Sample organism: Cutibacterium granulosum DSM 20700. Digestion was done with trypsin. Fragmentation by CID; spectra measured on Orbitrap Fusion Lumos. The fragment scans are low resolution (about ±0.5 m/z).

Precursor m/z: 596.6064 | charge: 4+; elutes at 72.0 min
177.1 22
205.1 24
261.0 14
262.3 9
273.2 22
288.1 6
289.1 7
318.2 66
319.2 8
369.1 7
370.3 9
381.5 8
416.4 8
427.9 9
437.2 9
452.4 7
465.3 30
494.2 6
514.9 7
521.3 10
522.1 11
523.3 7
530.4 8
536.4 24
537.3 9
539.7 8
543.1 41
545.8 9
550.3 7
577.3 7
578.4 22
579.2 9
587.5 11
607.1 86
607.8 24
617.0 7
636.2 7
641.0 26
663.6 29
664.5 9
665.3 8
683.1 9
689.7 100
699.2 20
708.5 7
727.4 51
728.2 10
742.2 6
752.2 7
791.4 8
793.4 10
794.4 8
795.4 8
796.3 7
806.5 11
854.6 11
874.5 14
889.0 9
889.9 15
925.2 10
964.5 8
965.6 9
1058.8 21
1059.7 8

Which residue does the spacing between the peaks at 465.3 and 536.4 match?
Delta = 71.1; match: alanine (A) (residue mass 71.0).

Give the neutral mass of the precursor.
2382.396 Da [(m/z − 1.00728) × 4].

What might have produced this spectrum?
{"GFLFAAPVALAIGAGFVPVRKPGK": 0.99}

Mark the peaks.
  177.1 a2
  205.1 b2
  318.2 b3
  465.3 b4
  536.4 b5
  537.3 b5+i
  543.1 y10^2
  577.3 b12-18^2
  607.1 y12^2
  617.0 y19^3
  663.6 y13^2
  689.7 y21^3
  699.2 y14^2
  727.4 y22^3 or b22^3
  791.4 y16^2
  874.5 b9
  889.0 y18^2
  1058.8 b11
  1059.7 b11+i